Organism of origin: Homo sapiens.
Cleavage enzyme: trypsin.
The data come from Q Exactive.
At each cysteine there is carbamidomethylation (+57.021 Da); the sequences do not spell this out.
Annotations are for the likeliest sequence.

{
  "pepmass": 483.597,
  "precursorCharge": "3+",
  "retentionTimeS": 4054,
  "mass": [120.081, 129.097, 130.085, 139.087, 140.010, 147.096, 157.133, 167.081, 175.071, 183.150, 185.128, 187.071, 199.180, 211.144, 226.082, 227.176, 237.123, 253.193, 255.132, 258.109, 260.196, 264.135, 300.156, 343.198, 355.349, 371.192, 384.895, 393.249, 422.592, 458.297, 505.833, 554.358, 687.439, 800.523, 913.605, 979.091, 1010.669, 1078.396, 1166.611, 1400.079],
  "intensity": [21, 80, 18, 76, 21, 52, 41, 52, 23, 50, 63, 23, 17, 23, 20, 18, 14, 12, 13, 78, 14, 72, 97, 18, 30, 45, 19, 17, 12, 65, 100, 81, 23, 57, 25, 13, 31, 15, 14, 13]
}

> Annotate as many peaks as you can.
130.085,y1-NH3
175.071,b2
260.196,y2
458.297,y4
505.833,y9^2
554.358,y10^2
687.439,y6
800.523,y7
913.605,y8

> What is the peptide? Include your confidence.
SSS[Phospho]PPILTKPTLK [probable]